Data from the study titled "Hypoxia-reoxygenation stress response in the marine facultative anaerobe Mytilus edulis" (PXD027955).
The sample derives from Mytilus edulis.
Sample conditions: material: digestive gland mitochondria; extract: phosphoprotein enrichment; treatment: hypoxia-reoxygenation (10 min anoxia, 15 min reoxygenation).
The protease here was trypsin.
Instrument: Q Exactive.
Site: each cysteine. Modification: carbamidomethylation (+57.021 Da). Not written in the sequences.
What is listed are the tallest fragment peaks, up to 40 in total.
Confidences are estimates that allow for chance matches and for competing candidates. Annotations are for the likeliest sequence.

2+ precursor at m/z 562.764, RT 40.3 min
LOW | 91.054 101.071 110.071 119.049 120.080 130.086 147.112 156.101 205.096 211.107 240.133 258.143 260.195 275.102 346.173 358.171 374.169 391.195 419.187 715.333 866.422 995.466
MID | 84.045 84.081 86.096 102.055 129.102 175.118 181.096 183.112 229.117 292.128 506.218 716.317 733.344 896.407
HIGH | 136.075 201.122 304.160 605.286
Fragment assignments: 84.045 -> immonium E-H2O, 101.071 -> immonium Q, 102.055 -> a1+, 136.075 -> immonium Y, 175.118 -> y1+, 201.122 -> a2+, 211.107 -> b2-H2O+, 229.117 -> b2+, 292.128 -> int YQ, 304.160 -> y2+, 358.171 -> y6-H2O++, 374.169 -> b3-H2O+, 391.195 -> int VYQ, 419.187 -> y3+, 506.218 -> y4+, 605.286 -> y5+, 715.333 -> y6-H2O+, 716.317 -> y6-NH3+, 733.344 -> y6+, 896.407 -> y7+, 995.466 -> y8+
Sequences that fit: {"EVYQVSDER": "secure, 99%"}
PTMs: none | Molecular formula: C47H73N13O19 | Monoisotopic mass: 1123.5146 Da | Share of listed intensity explained: 73% | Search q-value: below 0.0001